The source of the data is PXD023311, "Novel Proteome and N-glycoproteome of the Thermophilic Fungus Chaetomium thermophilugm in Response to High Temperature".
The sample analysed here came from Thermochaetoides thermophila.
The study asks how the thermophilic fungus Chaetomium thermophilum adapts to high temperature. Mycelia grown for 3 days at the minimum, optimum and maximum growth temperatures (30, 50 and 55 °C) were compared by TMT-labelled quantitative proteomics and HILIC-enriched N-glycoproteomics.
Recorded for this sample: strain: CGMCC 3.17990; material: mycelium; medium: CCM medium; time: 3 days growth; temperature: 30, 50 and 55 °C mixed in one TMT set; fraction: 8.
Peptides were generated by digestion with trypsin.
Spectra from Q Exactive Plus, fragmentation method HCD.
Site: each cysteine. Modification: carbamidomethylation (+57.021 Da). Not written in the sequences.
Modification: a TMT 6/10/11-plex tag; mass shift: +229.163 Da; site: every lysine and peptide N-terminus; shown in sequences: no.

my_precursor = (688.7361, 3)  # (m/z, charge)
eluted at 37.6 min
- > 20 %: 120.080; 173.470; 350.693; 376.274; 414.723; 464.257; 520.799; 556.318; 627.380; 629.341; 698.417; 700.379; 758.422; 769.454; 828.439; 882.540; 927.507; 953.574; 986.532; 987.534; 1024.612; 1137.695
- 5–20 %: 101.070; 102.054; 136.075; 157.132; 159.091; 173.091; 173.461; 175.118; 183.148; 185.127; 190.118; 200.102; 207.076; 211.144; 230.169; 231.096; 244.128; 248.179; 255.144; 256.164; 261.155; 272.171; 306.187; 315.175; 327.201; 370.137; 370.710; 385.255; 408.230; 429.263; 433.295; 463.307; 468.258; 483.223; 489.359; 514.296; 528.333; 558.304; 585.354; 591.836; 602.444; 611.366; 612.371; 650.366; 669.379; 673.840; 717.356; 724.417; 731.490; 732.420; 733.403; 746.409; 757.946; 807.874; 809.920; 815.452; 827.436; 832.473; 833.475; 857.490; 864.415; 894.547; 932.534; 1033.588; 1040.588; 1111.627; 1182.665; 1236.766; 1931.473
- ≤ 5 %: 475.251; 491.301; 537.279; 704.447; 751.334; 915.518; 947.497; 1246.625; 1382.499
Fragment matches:
  828.439 b7
  769.454 y7
  1024.612 y10
  927.507 b8
  698.417 y6
  629.341 b5
  953.574 y9
  882.540 y8
  700.379 b6
  1137.695 y11
  627.380 y5
  272.171 y2
  558.304 b4
  200.102 int AQ
  385.255 y3
  230.169 intact tag
  514.296 y4
  1182.665 b11
  255.144 y2-NH3
  102.054 imm E
  185.127 int IA
  256.164 int IAA
  1040.588 b9
  175.118 y1
  183.148 int LP-CO
  1236.766 y12
  211.144 int LP
  157.132 int IA-CO
  101.070 imm Q
  1111.627 b10
  327.201 int AAIA
Likeliest peptide: AGQ(+0.98)AAAQVIAAIAAIELPR (0.95)
Molecular formula: C89[13C]4H159N24[15N]O27; Protein match: Importin-95 (CTHT_0012280, G0S143); Protein positions: 111-129; Organism: Chaetomium thermophilum; Precursor neutral mass: 2063.186 Da